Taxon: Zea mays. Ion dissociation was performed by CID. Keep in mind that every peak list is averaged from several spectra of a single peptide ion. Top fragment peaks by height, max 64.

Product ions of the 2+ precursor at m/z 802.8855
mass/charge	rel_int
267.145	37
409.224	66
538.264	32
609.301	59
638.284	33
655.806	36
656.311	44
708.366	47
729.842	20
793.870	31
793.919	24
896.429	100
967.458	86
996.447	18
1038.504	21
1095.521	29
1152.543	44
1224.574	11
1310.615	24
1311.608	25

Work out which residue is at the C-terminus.
Arginine, written R.

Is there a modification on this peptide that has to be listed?
Nope.

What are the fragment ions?
m/z 409.224: y_3
m/z 538.264: y_4
m/z 609.301: y_5
m/z 708.366: y_6
m/z 896.429: y_8
m/z 967.458: y_9
m/z 1038.504: y_10
m/z 1095.521: y_11
m/z 1152.543: y_12
m/z 1310.615: y_14
m/z 655.806: y_14++
m/z 638.284: b_7
m/z 996.447: b_11
m/z 267.145: a_2
m/z 793.870: precursor-H2O++
m/z 656.311: y_14++ isotope
m/z 1311.608: y_14 isotope

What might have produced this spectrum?
FFSAGGAAGMVAEPHR (almost certain)

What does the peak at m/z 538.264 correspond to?
The annotation at m/z 538.264 is y_4, which stands for the last 4 residues (EPHR), charge 1+.